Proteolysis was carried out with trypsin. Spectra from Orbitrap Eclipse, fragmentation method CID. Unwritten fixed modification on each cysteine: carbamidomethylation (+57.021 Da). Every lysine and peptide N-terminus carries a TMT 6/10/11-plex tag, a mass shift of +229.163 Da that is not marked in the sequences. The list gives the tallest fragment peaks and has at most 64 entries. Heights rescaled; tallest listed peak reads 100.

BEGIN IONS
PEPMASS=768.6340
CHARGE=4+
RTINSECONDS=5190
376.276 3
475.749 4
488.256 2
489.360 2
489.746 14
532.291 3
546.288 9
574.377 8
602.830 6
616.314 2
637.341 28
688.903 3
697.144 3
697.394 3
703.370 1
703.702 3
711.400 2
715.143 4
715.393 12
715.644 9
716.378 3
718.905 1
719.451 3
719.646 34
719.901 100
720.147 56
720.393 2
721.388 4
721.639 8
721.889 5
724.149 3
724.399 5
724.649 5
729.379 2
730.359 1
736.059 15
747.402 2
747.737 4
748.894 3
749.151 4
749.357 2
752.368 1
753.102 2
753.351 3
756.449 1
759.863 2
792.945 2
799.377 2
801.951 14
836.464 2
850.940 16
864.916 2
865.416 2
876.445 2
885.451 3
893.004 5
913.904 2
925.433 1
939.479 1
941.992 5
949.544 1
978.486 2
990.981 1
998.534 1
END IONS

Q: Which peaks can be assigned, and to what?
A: y1 +K at 376.276, y2 +L at 489.360, y4 +TE at 719.451, y6^2 +AK at 574.377, y10^2 at 850.940, y12^2 +LS[+79.9663] at 990.981, b2 +EE at 488.256, b3 +Q at 616.314, b6 +QPH at 978.486, b6^2 at 489.746, b7^2 +I at 546.288, b8^2 +L at 602.830, b11^2 +S[+79.9663]PE at 799.377, y8-H3PO4^2 at 688.903, y8-NH3^2 at 729.379, y10-H3PO4^2 at 801.951, y11-H3PO4^2 at 885.451, y11-H2O^2 at 925.433, y12-H3PO4^2 at 941.992, y13-H3PO4^2 at 998.534, b9-H3PO4^2 at 637.341, b13-H3PO4^2 at 913.904

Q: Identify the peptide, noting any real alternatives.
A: EEQQPHILS[+79.9663]PECS[+79.9663]AKTELK
Reliability: confident, 99%
Could also be: none close

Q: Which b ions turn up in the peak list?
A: b2, b3, b6, b7, b8 and b11.

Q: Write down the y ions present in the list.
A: y1, y2, y4, y6, y10 and y12.

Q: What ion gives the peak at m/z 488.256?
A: m/z 488.256 is assigned as b2, that is, the first 2 residues (EE), charge 1+.

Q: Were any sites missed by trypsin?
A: 1, after K15.